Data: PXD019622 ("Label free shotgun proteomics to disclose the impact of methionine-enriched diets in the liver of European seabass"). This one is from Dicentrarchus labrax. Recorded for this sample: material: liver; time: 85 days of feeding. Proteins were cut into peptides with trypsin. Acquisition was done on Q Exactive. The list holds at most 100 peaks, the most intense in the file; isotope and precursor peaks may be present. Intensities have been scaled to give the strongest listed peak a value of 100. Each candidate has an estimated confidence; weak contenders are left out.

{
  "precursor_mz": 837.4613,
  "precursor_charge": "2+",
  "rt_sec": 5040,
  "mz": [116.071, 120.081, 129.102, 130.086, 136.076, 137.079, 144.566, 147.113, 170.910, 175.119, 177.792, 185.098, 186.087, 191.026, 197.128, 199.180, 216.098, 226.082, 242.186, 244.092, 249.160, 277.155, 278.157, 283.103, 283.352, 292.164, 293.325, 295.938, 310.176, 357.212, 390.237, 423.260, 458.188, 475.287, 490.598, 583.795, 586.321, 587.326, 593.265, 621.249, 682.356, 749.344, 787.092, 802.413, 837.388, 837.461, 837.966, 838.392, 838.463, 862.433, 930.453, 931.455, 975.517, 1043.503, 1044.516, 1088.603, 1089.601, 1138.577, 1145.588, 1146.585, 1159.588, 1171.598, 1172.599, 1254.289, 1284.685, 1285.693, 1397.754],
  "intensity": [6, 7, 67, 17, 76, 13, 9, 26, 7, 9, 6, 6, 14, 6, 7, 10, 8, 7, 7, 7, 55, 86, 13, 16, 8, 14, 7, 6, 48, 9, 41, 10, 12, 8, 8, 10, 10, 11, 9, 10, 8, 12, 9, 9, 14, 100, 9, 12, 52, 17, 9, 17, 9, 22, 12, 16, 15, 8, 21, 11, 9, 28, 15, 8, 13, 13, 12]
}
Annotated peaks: 147.11 y1 +K | 310.18 y2 +Y | 423.26 y3 +I | 586.32 y4 +Y | 1043.50 y8 | 1171.60 y9 +K | 1284.69 y10 +I | 1397.75 y11 +L | 277.16 b2 +IY | 390.24 b3 +L | 1088.60 b9 | 129.10 y1-H2O | 130.09 y1-NH3 | 292.16 y2-H2O | 249.16 a2 | 837.46 precursor^2 | 216.10 internal-DQ-CO | 242.19 internal-IK | 244.09 internal-DQ | 357.21 internal-IKD | 458.19 internal-DDQV | 136.08 Y immonium | 137.08 Y immonium+i | 278.16 b2+i | 837.97 precursor^2+i | 1044.52 y8+i | 1089.60 b9+i | 1172.60 y9+i | 1285.69 y10+i
Candidate peptides:
1. IYLIKDDQVYIYK [99%]
PTMs: none
Formula: C81H124N16O22
Theoretical neutral mass: 1672.9076 Da
Precursor mass error: +0.3 ppm
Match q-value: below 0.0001
Stretches of unproven order: I1-Y2, D6-V9